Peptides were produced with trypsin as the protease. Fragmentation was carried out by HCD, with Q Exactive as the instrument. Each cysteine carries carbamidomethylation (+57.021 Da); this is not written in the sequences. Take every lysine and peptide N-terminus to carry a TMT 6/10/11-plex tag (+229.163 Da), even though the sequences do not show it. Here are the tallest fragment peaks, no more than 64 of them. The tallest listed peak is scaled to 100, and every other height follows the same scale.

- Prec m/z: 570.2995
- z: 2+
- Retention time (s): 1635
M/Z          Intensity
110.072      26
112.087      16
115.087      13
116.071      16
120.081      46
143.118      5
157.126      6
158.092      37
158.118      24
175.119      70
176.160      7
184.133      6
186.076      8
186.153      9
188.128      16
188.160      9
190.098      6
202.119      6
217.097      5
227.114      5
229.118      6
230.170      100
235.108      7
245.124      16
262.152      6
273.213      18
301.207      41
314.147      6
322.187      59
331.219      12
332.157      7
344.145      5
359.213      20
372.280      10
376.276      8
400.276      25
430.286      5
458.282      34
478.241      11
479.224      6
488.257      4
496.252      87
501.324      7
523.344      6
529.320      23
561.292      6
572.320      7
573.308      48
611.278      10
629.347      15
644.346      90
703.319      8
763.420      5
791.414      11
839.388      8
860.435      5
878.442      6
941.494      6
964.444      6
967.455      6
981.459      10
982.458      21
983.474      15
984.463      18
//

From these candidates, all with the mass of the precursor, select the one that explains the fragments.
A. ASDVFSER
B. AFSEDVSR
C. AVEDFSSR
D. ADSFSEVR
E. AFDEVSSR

Choice C, AVEDFSSR.

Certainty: firm, 99%
Annotation: 175.119 (y1); 262.152 (y2); 496.252 (y4); 611.278 (y5); 839.388 (y7); 301.207 (b1); 400.276 (b2); 529.320 (b3); 644.346 (b4); 791.414 (b5); 878.442 (b6); 158.092 (y1-NH3); 245.124 (y2-NH3); 332.157 (y3-NH3); 478.241 (y4-H2O); 479.224 (y4-NH3); 860.435 (b6-H2O); 273.213 (a1); 372.280 (a2); 501.324 (a3); 763.420 (a5); 561.292 (precursor-H2O(2+)); 217.097 (internal FS-H2O); 229.118 (internal VE); 235.108 (internal FS); 344.145 (internal VED); 112.087 (imm(R-NH3)); 120.081 (imm(F)); 230.170 (cleaved tag)